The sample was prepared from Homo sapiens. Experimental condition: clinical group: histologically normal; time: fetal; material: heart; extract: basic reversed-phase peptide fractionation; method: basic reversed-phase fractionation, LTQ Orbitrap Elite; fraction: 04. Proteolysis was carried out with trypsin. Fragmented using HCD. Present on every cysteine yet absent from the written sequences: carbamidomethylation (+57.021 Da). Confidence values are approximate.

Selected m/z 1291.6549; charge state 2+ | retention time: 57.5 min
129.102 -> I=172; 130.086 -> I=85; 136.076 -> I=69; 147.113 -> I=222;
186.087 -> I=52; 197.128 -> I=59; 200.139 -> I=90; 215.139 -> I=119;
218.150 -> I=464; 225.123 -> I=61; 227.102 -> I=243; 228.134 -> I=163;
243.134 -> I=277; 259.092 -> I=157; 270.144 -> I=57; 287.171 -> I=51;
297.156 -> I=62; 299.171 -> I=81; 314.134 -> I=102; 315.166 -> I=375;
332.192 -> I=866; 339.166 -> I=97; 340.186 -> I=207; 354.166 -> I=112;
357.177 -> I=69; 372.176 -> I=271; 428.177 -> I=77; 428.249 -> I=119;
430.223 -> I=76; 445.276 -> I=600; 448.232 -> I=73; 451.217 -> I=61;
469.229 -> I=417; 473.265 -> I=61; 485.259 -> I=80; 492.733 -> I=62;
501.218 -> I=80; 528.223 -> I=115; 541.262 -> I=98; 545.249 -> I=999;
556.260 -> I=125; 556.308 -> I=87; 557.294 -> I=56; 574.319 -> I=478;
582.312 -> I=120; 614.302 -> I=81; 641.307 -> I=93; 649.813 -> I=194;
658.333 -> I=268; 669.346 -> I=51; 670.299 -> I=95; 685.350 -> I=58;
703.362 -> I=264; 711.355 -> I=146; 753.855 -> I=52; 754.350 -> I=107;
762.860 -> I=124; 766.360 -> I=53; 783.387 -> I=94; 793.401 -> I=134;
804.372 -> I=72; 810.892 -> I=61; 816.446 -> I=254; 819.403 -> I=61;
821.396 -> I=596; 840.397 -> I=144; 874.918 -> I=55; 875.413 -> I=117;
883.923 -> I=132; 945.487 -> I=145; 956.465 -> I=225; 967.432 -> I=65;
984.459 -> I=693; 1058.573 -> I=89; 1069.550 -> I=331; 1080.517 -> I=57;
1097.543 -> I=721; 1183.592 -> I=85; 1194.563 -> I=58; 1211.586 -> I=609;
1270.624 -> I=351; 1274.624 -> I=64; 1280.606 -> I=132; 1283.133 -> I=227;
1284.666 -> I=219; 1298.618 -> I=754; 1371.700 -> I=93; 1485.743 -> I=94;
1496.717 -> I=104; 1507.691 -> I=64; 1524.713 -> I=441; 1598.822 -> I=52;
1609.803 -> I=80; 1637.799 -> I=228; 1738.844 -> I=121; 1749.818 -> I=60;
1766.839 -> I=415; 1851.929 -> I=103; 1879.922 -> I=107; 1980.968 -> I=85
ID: RLCDLYYINSPELELEELNAK, probability 0.90
Modifications: only the fixed ones
Chemical formula: C114H180N28O38S
Theoretical neutral mass: 2581.2734 Da
Precursor mass error: +8.5 ppm
Bonds covered: 17 of 20
Species: Homo sapiens
Observed mass: 2581.295 Da
Order not shown by the fragments: R1-C3, P11-E12
Peak annotations: 147.113 -> y1; 218.150 -> y2; 332.192 -> y3; 445.276 -> y4; 574.319 -> y5; 703.362 -> y6; 816.446 -> y7; 945.487 -> y8; 1058.573 -> y9; 1284.666 -> y11; 1371.700 -> y12; 1485.743 -> y13; 1598.822 -> y14; 430.223 -> b3; 545.249 -> b4; 658.333 -> b5; 821.396 -> b6; 984.459 -> b7; 1097.543 -> b8; 1211.586 -> b9; 1298.618 -> b10; 649.813 -> b10(2+); 1524.713 -> b12; 762.860 -> b12(2+); 1637.799 -> b13; 819.403 -> b13(2+); 1766.839 -> b14; 883.923 -> b14(2+); 1879.922 -> b15; 129.102 -> y1-H2O; 130.086 -> y1-NH3; 200.139 -> y2-H2O; 315.166 -> y3-NH3; 428.249 -> y4-NH3; 556.308 -> y5-H2O; 557.294 -> y5-NH3; 685.350 -> y6-H2O; 528.223 -> b4-NH3; 641.307 -> b5-NH3; 804.372 -> b6-NH3; 967.432 -> b7-NH3; 1080.517 -> b8-NH3; 1194.563 -> b9-NH3; 1280.606 -> b10-H2O; 1507.691 -> b12-NH3; 753.855 -> b12-H2O(2+); 754.350 -> b12-NH3(2+); 810.892 -> b13-NH3(2+); 1749.818 -> b14-NH3; 874.918 -> b14-H2O(2+); 875.413 -> b14-NH3(2+); 793.401 -> a6; 956.465 -> a7; 1069.550 -> a8; 1183.592 -> a9; 1270.624 -> a10; 1496.717 -> a12; 1609.803 -> a13; 1738.844 -> a14; 1851.929 -> a15; 1283.133 -> p-NH3(2+); 186.087 -> int NA; 215.139 -> int EL-CO; 225.123 -> int EL-H2O; 227.102 -> int PE; 228.134 -> int IN; 243.134 -> int EL; 259.092 -> int EE; 299.171 -> int LNA; 314.134 -> int SPE; 339.166 -> int ELN-H2O; 340.186 -> int PEL; 354.166 -> int ELE-H2O; 357.177 -> int ELN; 372.176 -> int ELE; 428.177 -> int NSPE; 469.229 -> int PELE; 485.259 -> int ELEL; 501.218 -> int ELEE; 582.312 -> int PELEL; 711.355 -> int PELELE; 136.076 -> immonium Y